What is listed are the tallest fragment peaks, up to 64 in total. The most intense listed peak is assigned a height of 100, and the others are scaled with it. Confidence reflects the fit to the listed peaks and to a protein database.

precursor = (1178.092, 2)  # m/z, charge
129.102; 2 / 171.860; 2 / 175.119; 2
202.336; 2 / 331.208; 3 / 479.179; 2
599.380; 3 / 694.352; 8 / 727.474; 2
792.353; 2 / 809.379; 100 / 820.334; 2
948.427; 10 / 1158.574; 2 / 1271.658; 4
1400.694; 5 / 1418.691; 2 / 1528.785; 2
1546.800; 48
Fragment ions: no assignments
Candidate peptides: no confident match
Precursor neutral mass: 2354.169 Da

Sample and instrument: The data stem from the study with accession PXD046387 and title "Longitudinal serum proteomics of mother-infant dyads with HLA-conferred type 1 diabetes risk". The sample comes from Homo sapiens. Experimental condition: material: serum; clinical group: HLA-conferred type 1 diabetes risk. The proteins were cleaved with trypsin. Fragmentation by HCD; spectra measured on Q Exactive HF.